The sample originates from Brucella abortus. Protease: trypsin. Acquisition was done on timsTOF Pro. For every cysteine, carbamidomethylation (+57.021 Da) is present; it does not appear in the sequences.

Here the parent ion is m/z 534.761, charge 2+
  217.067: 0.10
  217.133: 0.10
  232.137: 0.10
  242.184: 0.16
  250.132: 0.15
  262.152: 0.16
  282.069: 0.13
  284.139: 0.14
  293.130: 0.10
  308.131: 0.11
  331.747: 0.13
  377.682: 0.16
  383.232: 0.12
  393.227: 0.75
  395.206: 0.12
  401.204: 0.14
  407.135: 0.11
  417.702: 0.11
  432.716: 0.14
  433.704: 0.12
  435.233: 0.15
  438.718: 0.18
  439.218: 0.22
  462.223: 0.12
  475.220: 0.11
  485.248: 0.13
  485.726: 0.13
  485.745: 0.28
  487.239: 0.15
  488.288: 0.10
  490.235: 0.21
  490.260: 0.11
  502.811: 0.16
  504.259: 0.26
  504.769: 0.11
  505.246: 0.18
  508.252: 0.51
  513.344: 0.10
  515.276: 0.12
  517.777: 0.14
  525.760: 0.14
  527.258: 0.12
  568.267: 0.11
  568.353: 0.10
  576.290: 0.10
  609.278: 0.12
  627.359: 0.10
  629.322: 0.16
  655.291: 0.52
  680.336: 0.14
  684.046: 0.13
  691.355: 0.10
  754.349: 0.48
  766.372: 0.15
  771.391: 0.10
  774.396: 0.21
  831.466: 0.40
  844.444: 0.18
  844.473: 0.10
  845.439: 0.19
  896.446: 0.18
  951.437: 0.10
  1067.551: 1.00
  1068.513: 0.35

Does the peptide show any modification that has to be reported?
Yes. Present: oxidation on M5.

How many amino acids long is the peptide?
9 residues in total.

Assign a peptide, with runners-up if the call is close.
VSQVM(+15.99)DFAR (prob. 0.99)

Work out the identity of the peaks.
ion	m/z
y6^2	377.68
y3	393.23
y4-H2O	490.24
y4	508.25
precursor-H2O^2	525.76
y5	655.29
y6	754.35
y8-H2O	951.44
precursor	1068.51